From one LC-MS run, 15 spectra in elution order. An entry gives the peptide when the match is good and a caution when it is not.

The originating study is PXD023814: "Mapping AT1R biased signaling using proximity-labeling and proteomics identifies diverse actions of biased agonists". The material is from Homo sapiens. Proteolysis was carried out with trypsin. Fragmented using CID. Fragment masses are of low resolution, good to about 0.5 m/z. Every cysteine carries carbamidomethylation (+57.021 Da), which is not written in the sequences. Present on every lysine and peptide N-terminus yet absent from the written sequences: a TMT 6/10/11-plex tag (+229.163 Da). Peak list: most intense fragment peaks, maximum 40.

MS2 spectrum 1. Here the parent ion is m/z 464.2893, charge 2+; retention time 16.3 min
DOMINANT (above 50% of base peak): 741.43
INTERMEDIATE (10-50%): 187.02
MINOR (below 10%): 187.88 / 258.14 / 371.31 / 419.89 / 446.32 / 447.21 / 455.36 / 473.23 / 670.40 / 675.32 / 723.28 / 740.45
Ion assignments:
- 187.02: y2
- 258.14: y3
- 371.31: y4
- 670.40: b4
- 741.43: b5
- 455.36: p-H2O 2+
Interpretation: VVEIAPA
Assignment confidence: 0.98
Modifications: only the fixed ones
Error: +0.1 ppm
Observed mass: 926.564 Da
Cleavage: one end was not made by the enzyme

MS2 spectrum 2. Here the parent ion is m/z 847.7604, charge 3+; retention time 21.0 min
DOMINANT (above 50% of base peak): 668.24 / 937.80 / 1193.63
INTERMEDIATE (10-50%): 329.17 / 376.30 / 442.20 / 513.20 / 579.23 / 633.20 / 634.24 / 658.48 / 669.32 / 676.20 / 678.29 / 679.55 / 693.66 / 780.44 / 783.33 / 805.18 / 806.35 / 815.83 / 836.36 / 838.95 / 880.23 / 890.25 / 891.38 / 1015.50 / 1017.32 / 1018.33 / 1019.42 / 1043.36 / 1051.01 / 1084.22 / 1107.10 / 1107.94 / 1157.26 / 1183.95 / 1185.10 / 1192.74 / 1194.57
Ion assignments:
- 376.30: y1
- 668.24: y3
- 783.33: y4
- 1043.36: y6
- 1107.10: y16 2+
- 329.17: b1
- 442.20: b2
- 513.20: b3
- 693.66: b10 2+
- 815.83: b12 2+
- 880.23: b13 2+
- 937.80: b14 2+
- 1019.42: b15 2+
- 836.36: b6-H2O
- 669.32: y3 isotope
Interpretation: VLAVNQENEHLMEDYEK + a sodium ion in place of a proton (+21.982 Da) (site open)
Assignment confidence: 0.90
Observed mass: 2540.259 Da

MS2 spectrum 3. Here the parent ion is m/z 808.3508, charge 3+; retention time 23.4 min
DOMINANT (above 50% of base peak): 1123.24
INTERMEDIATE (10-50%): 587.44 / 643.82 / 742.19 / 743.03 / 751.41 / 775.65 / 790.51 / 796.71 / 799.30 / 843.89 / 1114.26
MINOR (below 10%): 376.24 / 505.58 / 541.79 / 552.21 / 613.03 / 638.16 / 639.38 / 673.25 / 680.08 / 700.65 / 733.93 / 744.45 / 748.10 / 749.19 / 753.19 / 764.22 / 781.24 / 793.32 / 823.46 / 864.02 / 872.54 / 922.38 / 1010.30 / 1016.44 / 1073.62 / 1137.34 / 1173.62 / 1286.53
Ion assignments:
- 552.21: y4
- 680.08: y5
- 922.38: y7
- 1137.34: y9
- 753.19: b4
- 1010.30: b6
- 587.44: b7 2+
- 1286.53: b8
- 643.82: b8 2+
- 700.65: b9 2+
- 751.41: b10 2+
- 872.54: b12 2+
- 1016.44: b14 2+
- 1073.62: b15 2+
- 1123.24: b16 2+
- 742.19: b10-H2O 2+
- 1114.26: b16-H2O 2+
- 799.30: b11-H2O 2+ or b11-NH3 2+
Interpretation: AYCEPCYINTLEQCNVC
Assignment confidence: 0.90
Modifications: only the fixed ones
Error: +1.7 ppm
Observed mass: 2422.031 Da
Cleavage: one end was not made by the enzyme

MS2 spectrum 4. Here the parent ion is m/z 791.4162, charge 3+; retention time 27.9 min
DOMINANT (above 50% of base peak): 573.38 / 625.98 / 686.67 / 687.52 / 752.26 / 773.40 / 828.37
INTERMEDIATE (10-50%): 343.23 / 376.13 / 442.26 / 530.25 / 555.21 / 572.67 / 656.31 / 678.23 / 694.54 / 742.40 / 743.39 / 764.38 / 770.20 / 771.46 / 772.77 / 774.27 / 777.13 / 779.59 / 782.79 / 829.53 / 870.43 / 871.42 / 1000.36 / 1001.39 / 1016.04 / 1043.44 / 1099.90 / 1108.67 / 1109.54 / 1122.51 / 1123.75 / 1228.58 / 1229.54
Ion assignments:
- 742.40: y7
- 870.43: y8
- 572.67: y10 2+
- 686.67: y12 2+
- 772.77: y14 2+
- 343.23: b1
- 442.26: b2
- 555.21: b3
- 656.31: b4
- 828.37: b6
- 1000.36: b8
- 1228.58: b10
- 752.26: b12 2+
- 1043.44: b18 2+
- 1099.90: b19 2+
- 871.42: y8 isotope
- 1001.39: b8 isotope
Interpretation: IVITGDGDIDHDQALAQAIR with a sodium ion in place of a proton (+21.982 Da) (unlocalised)
Assignment confidence: 0.90
Observed mass: 2371.227 Da

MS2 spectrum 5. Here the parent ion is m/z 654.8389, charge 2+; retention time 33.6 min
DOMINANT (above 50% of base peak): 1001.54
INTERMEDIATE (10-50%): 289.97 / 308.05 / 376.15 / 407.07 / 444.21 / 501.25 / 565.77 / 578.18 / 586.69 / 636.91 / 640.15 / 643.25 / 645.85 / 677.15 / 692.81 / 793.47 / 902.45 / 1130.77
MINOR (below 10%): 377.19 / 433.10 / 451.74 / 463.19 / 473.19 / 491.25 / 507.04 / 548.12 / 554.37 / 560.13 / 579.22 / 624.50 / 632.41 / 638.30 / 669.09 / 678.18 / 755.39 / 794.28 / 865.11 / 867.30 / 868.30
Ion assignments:
- 308.05: y2
- 407.07: y3
- 669.09: y5
- 444.21: b2
- 755.39: b5
- 902.45: b6
- 1001.54: b7
- 289.97: y2-H2O
- 645.85: p-H2O 2+
Interpretation: TLPVDFVEC
Assignment confidence: 0.99
Modifications: only the fixed ones
Error: -0.1 ppm
Observed mass: 1307.663 Da
Cleavage: one end was not made by the enzyme

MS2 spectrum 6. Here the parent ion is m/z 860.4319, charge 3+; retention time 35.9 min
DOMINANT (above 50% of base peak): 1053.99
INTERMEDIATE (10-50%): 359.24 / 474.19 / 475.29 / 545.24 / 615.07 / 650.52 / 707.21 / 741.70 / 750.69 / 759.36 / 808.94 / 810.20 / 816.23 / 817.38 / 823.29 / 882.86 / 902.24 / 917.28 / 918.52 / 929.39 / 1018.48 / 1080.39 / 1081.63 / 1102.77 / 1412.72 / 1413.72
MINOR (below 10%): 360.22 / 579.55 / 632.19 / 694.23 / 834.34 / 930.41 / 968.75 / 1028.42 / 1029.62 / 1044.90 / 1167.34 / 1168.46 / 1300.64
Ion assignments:
- 474.19: y4
- 545.24: y5
- 759.36: y7
- 816.23: y8
- 917.28: y9
- 1080.39: y10
- 1167.34: y11
- 929.39: b9
- 1028.42: b10
- 579.55: b11 2+
- 615.07: b12 2+
- 650.52: b13 2+
- 1412.72: b14
- 707.21: b14 2+
- 750.69: b15 2+
- 882.86: b17 2+
- 968.75: b19 2+
- 1018.48: b20 2+
- 1053.99: b21 2+
- 359.24: y3 or b1
- 475.29: y4 isotope
- 930.41: b9 isotope
Interpretation: EAAGSAGGVVEAAISYTGDVADPSR
Assignment confidence: 0.90
Modifications: only the fixed ones
Error: +1.0 ppm
Observed mass: 2578.274 Da
Cleavage: one end was not made by the enzyme

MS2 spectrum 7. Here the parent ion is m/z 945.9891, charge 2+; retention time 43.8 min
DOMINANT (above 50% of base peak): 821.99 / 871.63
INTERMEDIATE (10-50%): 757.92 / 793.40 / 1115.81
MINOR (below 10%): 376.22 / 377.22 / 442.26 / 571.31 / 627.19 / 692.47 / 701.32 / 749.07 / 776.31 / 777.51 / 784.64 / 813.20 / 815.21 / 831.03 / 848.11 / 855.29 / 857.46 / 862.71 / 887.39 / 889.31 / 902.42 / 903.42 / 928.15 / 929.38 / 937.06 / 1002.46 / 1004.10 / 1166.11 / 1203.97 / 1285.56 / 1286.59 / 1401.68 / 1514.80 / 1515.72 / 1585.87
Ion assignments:
- 776.31: y8
- 889.31: y9
- 442.26: b2
- 571.31: b3
- 887.39: b6
- 1002.46: b7
- 1115.81: b8
- 1286.59: b10
- 1401.68: b11
- 1514.80: b12
- 1585.87: b13
- 701.32: y7-H2O
- 937.06: p-H2O 2+
- 777.51: y8 isotope
- 1515.72: b12 isotope
Interpretation: VIESTQDLGNDLAGVM
Assignment confidence: 0.99
Modifications: only the fixed ones
Error: +1.5 ppm
Observed mass: 1889.964 Da
Cleavage: one end was not made by the enzyme

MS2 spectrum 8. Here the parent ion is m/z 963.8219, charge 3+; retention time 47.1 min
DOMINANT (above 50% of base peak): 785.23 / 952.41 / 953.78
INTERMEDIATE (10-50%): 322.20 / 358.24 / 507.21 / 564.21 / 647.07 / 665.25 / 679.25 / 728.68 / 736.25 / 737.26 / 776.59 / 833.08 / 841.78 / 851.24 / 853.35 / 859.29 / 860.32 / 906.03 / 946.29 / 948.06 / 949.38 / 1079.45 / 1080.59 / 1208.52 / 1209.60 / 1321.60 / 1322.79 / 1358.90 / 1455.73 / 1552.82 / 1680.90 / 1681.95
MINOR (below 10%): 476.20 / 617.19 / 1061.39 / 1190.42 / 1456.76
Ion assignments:
- 322.20: y2
- 507.21: y4
- 564.21: y5
- 679.25: y6
- 736.25: y7
- 851.24: y8
- 1079.45: y10
- 1208.52: y11
- 1321.60: y12
- 358.24: b1
- 665.25: b4
- 853.35: b6
- 952.41: b7
- 1455.73: b12
- 728.68: b12 2+
- 785.23: b13 2+
- 841.78: b14 2+
- 906.03: b15 2+
- 949.38: y9-NH3
- 1061.39: y10-H2O
- 1190.42: y11-H2O
- 953.78: b16-H2O 2+
- 737.26: y7 isotope
- 1080.59: y10 isotope
- 1322.79: y12 isotope
- 1456.76: b12 isotope
Interpretation: QPPLSTVPADGYILELDDGN[+0.9840]GGQFR
Assignment confidence: 0.98
Modifications: deamidation on N20
Error: +1.5 ppm
Observed mass: 2888.444 Da

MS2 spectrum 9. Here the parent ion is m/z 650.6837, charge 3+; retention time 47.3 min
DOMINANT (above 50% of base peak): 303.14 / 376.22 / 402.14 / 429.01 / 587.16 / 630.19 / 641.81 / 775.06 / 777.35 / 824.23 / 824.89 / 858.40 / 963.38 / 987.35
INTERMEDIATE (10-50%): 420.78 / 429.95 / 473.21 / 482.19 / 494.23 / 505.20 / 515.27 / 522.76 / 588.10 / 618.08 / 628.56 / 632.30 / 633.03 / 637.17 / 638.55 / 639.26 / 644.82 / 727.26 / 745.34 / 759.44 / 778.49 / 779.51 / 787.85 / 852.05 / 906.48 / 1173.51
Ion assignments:
- 303.14: y2
- 402.14: y3
- 515.27: y4
- 630.19: y5
- 777.35: y6
- 906.48: y7
- 963.38: y8
- 482.19: y8 2+
- 745.34: b5
- 858.40: b6
- 494.23: b7 2+
- 522.76: b8 2+
- 1173.51: b9
- 587.16: b9 2+
- 775.06: b12 2+
- 824.23: b13 2+
- 473.21: y8-H2O 2+
- 644.82: p-H2O 3+
- 778.49: y6 isotope
Interpretation: LLDSSLEGEFDLVQR
Assignment confidence: 0.99
Modifications: only the fixed ones
Error: -0.8 ppm
Observed mass: 1949.029 Da
Cleavage: one end was not made by the enzyme

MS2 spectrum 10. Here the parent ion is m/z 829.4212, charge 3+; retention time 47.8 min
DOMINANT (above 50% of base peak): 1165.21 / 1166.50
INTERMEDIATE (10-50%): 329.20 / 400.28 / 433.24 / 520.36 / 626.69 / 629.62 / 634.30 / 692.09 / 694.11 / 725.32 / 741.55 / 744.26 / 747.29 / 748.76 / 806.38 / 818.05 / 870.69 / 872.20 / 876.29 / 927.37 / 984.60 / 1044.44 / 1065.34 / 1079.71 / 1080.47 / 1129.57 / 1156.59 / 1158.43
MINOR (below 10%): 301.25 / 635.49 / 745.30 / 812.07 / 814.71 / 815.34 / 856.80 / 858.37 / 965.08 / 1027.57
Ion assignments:
- 433.24: y2
- 520.36: y3
- 634.30: y4
- 747.29: y5
- 876.29: y6
- 694.11: y10 2+
- 814.71: y12 2+
- 872.20: y14 2+
- 965.08: y16 2+
- 1044.44: y18 2+
- 1079.71: y19 2+
- 329.20: b1
- 400.28: b2
- 744.26: b6
- 858.37: b8
- 806.38: b14 2+
- 870.69: b15 2+
- 301.25: a1
- 927.37: y15-H2O 2+ or b16 2+
- 1027.57: b18 2+ or y7
- 635.49: y4 isotope
- 745.30: b6 isotope
Interpretation: VAGTGEGGLEEMVEELNSGK, carrying a sodium ion in place of a proton (+21.982 Da) at an undetermined site
Assignment confidence: 0.90
Observed mass: 2485.242 Da

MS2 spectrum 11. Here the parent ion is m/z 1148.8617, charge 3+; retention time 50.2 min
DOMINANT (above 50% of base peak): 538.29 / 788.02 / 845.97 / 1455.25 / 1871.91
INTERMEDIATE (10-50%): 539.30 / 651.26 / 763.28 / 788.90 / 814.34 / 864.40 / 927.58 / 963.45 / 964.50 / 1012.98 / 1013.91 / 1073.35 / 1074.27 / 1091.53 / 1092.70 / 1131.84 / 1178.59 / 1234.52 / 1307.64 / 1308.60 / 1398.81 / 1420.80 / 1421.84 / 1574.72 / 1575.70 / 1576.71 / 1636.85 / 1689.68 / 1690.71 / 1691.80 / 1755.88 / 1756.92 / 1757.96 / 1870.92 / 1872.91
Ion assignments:
- 538.29: y4
- 651.26: y5
- 814.34: y6
- 1073.35: y9
- 1574.72: y13
- 788.02: y13 2+
- 1689.68: y14
- 1012.98: y17 2+
- 864.40: b6
- 963.45: b7
- 1091.53: b8
- 1178.59: b9
- 1307.64: b10
- 1420.80: b11
- 1755.88: b14
- 1870.92: b15
- 539.30: y4 isotope
- 964.50: b7 isotope
Interpretation: LLGSYTVQSELGDYDPDECGSDYISEFR
Assignment confidence: 0.90
Modifications: only the fixed ones
Error: +2.3 ppm
Observed mass: 3443.563 Da
Cleavage: one end was not made by the enzyme

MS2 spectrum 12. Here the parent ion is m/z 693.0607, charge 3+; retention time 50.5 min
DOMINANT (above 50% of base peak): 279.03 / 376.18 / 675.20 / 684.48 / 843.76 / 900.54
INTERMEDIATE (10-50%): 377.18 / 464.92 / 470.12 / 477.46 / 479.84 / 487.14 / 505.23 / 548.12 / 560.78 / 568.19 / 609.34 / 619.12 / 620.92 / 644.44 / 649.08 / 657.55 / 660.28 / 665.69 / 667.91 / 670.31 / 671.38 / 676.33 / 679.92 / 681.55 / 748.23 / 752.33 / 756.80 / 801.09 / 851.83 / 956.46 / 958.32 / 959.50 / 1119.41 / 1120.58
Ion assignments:
- 376.18: y3
- 548.12: y5
- 748.23: y7
- 958.32: y9
- 479.84: y9 2+
- 956.46: b6
- 1119.41: b7
- 609.34: b8 2+
- 665.69: b9 2+
- 801.09: b12 2+
- 851.83: b13 2+
- 752.33: b5-H2O
- 377.18: y3 isotope
Interpretation: ILVQSWYPITVATNSR
Assignment confidence: 0.75
Competing matches: something unlisted, probability 0.25
Observed mass: 2076.160 Da

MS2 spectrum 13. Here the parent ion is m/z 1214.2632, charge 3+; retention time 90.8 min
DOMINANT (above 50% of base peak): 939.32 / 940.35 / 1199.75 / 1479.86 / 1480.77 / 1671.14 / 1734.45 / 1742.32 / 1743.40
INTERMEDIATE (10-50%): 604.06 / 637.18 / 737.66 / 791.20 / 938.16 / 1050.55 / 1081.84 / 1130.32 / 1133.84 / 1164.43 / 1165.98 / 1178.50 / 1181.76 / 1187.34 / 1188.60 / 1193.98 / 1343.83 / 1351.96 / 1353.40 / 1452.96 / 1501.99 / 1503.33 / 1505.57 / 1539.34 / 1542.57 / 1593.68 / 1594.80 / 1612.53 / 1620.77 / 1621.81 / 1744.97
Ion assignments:
- 604.06: y5
- 1050.55: y8
- 1164.43: y9
- 1479.86: y12
- 1593.68: y13
- 1351.96: y23 2+
- 1452.96: y25 2+
- 1503.33: y26 2+
- 1671.14: y29 2+
- 939.32: b7
- 1187.34: b9
- 1081.84: b18 2+
- 1130.32: b19 2+
- 1165.98: b20 2+
- 1343.83: b23-H2O 2+
- 940.35: b7 isotope
- 1480.77: y12 isotope
- 1594.80: y13 isotope
Interpretation: ATYATSDFTLLELNNAANPAFNLFWAGWDR with a sodium ion in place of a proton (+21.982 Da); the site is not settled
Assignment confidence: 0.40
Competing matches: something unlisted, probability 0.60
Observed mass: 3639.768 Da

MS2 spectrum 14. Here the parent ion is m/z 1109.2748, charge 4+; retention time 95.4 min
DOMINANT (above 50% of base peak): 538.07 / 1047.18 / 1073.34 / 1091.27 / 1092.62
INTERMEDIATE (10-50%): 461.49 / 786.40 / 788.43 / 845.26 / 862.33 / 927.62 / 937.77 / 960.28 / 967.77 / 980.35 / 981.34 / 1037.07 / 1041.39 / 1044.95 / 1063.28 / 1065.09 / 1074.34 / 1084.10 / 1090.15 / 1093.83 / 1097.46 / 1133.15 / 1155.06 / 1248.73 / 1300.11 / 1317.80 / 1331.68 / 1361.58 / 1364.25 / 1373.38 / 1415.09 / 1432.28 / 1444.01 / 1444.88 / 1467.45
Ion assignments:
- 538.07: y4
- 1073.34: y9
- 845.26: y14 2+
- 1331.68: b10
- 1444.88: b11
- 1084.10: b18 2+
- 1074.34: y9 isotope
Interpretation: LPCSFVTLALLGSYTVQSELGDYDPDECGSDYISEFR at M+1
Assignment confidence: 0.60
Competing matches: something unlisted, probability 0.40
Observed mass: 4433.070 Da (M+1 peak)

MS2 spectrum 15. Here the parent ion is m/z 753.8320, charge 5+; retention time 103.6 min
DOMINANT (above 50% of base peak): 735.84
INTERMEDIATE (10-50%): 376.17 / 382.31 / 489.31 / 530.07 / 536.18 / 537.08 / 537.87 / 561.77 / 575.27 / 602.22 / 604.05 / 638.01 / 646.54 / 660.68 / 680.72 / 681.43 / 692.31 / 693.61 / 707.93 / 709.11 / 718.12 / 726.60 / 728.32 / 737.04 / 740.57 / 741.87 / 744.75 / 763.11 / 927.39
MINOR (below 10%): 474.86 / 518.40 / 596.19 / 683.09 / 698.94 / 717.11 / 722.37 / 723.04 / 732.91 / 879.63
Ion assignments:
- 376.17: y1
- 536.18: y2
- 692.31: y4
- 382.31: y5 2+ or b2-H2O
Interpretation: GLLPLVTILGLPNLPIDFPTSAACQAVAGVCK at M+1
Assignment confidence: 0.55
Competing matches: something unlisted, probability 0.45
Observed mass: 3764.124 Da (M+1 peak)